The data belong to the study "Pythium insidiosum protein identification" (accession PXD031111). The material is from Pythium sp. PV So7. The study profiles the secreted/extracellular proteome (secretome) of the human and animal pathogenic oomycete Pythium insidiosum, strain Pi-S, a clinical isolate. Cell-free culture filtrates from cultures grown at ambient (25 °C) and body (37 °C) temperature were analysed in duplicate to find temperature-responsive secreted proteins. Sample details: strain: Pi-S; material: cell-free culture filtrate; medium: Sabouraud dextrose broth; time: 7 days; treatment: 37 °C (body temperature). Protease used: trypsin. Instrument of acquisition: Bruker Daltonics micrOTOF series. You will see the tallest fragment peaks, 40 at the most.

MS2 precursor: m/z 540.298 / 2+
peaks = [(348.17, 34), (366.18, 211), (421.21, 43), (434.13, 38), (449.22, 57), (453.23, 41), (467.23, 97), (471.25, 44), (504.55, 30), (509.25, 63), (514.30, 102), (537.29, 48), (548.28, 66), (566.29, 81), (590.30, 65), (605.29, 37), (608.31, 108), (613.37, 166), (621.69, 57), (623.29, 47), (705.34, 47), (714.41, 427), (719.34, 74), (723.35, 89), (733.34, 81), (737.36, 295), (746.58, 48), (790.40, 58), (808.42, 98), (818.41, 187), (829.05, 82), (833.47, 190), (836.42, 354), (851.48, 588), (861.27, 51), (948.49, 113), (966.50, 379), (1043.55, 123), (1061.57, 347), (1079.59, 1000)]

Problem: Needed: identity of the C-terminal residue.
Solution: That is lysine (K).

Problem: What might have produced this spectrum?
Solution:
* IDHTVGNVPK - firm

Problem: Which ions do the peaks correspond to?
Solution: 348.17 b3-H2O; 366.18 b3; 449.22 b4-H2O; 467.23 b4; 514.30 y5; 548.28 b5-H2O; 566.29 b5; 605.29 b6-H2O; 613.37 y6; 714.41 y7; 719.34 b7-H2O; 737.36 b7; 818.41 b8-H2O; 833.47 y8-H2O; 836.42 b8; 851.48 y8; 948.49 y9-H2O; 966.50 y9; 1079.59 precursor

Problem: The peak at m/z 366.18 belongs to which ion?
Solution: m/z 366.18 is identified as b3, representing the first 3 residues (IDH), charge 1+.

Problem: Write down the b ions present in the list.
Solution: b3, b4, b5, b7 and b8.

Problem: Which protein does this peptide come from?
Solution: 4-hydroxyphenylpyruvate dioxygenase (P43SY_003425, A0AAD5LL67, Pythium insidiosum), residues 218 to 227.